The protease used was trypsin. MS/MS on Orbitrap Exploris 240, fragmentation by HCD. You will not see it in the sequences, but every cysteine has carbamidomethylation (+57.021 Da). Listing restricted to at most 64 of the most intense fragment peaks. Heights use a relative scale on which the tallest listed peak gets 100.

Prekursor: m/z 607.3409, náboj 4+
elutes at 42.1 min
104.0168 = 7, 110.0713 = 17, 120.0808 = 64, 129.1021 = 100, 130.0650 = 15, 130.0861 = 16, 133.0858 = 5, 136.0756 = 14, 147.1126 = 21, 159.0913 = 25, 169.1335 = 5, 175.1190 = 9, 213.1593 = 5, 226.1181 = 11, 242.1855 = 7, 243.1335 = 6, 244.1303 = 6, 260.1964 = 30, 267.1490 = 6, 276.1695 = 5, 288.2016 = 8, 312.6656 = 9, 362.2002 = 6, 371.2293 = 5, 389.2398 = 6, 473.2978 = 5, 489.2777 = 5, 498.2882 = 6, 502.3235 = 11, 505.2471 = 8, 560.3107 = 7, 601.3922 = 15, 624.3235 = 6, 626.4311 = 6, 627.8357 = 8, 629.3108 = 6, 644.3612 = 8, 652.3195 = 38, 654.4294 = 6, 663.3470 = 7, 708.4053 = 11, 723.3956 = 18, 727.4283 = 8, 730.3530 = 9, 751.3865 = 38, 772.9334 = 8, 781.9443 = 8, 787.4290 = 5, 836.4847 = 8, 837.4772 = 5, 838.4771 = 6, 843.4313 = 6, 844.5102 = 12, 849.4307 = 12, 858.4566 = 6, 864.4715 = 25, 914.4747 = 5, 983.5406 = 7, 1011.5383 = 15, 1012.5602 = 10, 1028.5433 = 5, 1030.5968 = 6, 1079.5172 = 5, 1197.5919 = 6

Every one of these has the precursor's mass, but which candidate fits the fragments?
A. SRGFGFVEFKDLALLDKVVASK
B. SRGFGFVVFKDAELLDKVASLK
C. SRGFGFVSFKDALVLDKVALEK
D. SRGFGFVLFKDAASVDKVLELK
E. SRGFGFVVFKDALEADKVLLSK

D fits best. b and y ions matched to peaks: 5 for A, 6 for B, 6 for C, 19 for D and 5 for E.

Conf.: firm, 99%
Annotated peaks: 120.0808 -> immonium F, 129.1021 -> y1-H2O, 130.0861 -> y1-NH3, 147.1126 -> y1, 213.1593 -> internal VL, 242.1855 -> y2-H2O, 243.1335 -> internal LE, 244.1303 -> internal KD, 260.1964 -> y2, 276.1695 -> internal FK, 371.2293 -> y3-H2O, 389.2398 -> y3, 502.3235 -> y4, 505.2471 -> b5, 601.3922 -> y5, 624.3235 -> a6, 627.8357 -> b11(2+), 644.3612 -> y12(2+), 652.3195 -> b6, 663.3470 -> b12(2+), 708.4053 -> y13(2+), 723.3956 -> a7, 751.3865 -> b7, 772.9334 -> y14-H2O(2+), 781.9443 -> y14(2+), 838.4771 -> y15(2+), 844.5102 -> y7, 849.4307 -> b16(2+), 864.4715 -> b8, 983.5406 -> a9, 1011.5383 -> b9, 1030.5968 -> y9